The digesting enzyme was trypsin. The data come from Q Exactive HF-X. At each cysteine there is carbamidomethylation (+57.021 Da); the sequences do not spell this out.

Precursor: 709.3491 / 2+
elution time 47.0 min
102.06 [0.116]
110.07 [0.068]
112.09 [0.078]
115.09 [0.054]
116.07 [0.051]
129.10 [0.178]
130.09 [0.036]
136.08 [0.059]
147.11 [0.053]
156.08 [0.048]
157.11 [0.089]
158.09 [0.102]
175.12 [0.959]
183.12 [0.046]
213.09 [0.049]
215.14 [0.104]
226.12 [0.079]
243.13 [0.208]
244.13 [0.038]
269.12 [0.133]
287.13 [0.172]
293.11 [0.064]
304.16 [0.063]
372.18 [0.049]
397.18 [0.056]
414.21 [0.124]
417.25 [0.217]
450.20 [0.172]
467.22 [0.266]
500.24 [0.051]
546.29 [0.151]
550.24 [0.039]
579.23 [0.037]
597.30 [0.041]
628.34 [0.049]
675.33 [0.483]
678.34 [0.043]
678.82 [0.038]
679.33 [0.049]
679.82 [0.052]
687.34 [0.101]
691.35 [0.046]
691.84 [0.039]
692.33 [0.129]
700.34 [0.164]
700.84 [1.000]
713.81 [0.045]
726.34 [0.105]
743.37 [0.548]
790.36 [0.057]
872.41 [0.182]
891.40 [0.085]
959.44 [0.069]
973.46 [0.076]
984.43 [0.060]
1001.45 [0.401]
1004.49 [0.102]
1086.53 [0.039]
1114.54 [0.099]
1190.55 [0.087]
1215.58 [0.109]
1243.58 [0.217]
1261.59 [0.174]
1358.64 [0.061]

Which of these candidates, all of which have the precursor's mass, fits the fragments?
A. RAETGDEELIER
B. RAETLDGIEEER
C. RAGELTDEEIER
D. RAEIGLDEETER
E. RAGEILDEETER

Candidate C.

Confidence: 99%
Labelled peaks:
700.84	p-NH3 2+
175.12	y1
743.37	b7
675.33	y5
1001.45	b9
417.25	y3
1243.58	b11
243.13	internal EL
872.41	b8
1261.59	y11
287.13	y2-NH3
700.34	p-H2O 2+
546.29	y4
414.21	b4
102.06	imm(E)
1215.58	a11
726.34	b7-NH3
215.14	internal LT
1004.49	y8
158.09	y1-NH3
1114.54	b10
157.11	y1-H2O
1190.55	y10
891.40	y7
112.09	imm(R-NH3)
973.46	a9
304.16	y2
984.43	b9-NH3
790.36	y6
397.18	b4-NH3
628.34	b6
1086.53	a10